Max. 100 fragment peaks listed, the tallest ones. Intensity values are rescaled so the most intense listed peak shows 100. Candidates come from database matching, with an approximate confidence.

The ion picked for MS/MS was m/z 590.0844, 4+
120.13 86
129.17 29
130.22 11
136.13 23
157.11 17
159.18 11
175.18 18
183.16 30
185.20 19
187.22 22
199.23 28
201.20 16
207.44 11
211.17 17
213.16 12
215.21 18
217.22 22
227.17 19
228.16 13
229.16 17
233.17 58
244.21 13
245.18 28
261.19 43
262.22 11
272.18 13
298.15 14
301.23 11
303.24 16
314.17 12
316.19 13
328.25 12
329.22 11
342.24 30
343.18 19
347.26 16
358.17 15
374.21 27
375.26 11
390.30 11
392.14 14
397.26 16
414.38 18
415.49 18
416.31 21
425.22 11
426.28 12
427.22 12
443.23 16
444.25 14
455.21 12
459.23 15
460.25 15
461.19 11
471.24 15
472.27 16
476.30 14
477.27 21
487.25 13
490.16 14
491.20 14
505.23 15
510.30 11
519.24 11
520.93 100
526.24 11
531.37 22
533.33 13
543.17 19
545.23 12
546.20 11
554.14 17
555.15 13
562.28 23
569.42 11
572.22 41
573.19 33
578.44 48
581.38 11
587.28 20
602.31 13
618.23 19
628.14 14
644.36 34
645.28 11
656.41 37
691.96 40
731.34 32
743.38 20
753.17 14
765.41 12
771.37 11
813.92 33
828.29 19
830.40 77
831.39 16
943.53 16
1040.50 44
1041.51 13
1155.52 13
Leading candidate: FILLDEPFAGVDPISVIDIKR (0.99)
Molecular formula: C111H177N25O31
Calculated mass: 2356.3042 Da
Error: +1.8 ppm
Explained intensity: 44%
Bonds covered: 19 of 20
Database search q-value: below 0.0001
Marked peaks: {"175.18": "y1", "303.24": "y2", "416.31": "y3", "531.37": "y4", "644.36": "y5", "743.38": "y6", "830.40": "y7", "943.53": "y8", "1040.50": "y9", "520.93": "y9^2", "1155.52": "y10", "578.44": "y10^2", "628.14": "y11^2", "656.41": "y12^2", "691.96": "y13^2", "765.41": "y14^2", "813.92": "y15^2", "261.19": "b2", "374.21": "b3", "487.25": "b4", "602.31": "b5", "731.34": "b6", "828.29": "b7", "157.11": "y1-H2O", "233.17": "a2", "120.13": "F immonium", "645.28": "y5 iso1", "831.39": "y7 iso1", "1041.51": "y9 iso1"}

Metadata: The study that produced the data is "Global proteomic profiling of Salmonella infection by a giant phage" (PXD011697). Organism of origin: Salmonella phage SPN3US. Conditions of this sample: material: cells; medium: M9CA medium with glucose. The digesting enzyme was trypsin. Acquisition instrument: Orbitrap Fusion Lumos. Fragment m/z values are accurate only to about 0.5.